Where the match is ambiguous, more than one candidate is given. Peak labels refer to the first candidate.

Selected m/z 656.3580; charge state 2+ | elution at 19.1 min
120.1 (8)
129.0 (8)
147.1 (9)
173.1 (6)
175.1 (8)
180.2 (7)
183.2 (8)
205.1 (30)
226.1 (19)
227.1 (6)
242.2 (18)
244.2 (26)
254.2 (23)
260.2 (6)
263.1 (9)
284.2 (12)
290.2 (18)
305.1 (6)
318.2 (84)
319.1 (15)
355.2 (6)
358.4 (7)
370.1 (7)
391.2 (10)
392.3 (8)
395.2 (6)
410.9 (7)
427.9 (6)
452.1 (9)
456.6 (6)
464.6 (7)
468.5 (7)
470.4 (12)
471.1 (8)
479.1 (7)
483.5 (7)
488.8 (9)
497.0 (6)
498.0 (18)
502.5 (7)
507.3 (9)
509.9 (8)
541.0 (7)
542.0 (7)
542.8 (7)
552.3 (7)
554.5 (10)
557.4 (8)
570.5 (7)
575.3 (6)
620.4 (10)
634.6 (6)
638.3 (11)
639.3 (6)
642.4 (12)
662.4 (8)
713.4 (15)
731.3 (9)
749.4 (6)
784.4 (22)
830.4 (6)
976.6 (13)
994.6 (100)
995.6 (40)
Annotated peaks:
147.1,y1
470.4,y4
642.4,y6
713.4,y7
784.4,y8
994.6,y10
498.0,y10^2
554.5,y11^2
205.1,b2
318.2,b3
129.0,y1-H2O
976.6,y10-H2O
120.1,a1
290.2,a3
995.6,y10 iso1
Candidate sequences: {"M[+15.9949]GIPIAATAHSVK": "99%"}
PTMs: oxidation on M1
Elemental formula: C57H98N16O17S
Theoretical neutral mass: 1310.7017 Da
Matched intensity: 48%
Cleavages seen: 7 of 12
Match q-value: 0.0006
Protein's organism: Methanothrix soehngenii
Order not fixed by the main ion series: M1-G2, P4-I5, T8-A9, H10-V12

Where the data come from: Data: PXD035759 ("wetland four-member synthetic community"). Protein cleavage by trypsin. Fragment spectra were generated by HCD and measured on LTQ Orbitrap Elite. Low-resolution MS/MS; allow 0.5 m/z on fragment masses.